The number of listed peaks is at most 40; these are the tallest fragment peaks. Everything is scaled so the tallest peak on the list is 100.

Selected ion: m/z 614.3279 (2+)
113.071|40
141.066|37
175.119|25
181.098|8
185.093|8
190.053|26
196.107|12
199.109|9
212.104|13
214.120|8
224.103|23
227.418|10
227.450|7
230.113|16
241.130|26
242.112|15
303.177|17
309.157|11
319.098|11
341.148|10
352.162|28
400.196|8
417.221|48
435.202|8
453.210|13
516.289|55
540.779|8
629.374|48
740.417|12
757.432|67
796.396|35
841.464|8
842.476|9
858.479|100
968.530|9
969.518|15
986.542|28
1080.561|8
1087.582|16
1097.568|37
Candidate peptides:
- [+43.0058]-PTAGLAGTGVQGR [0.30]
Observed mass: 1226.641 Da
Ions assigned:
  175.119 y1
  516.289 y5
  858.479 y9
  986.542 y11
  1087.582 y12
  141.066 b1
  242.112 b2
  968.530 y11-18
  969.518 y11-17
  224.103 b2-18
  352.162 b4-18
  113.071 a1
  214.120 a2
  212.104 internal-TAG-18
  230.113 internal-TAG

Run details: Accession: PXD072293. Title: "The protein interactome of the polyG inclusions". The sample is from Homo sapiens. Conditions of this sample: strain: HEK293T; material: cells; genotype: nuclear polyG-EGFP overexpression; treatment: transfection with polyG-EGFP plasmid; time: 48 hours post transfection; extract: purified sarcosyl-insoluble inclusion fraction. Enzymatic digestion was performed using trypsin. Spectra were recorded on timsTOF Pro using HCD fragmentation.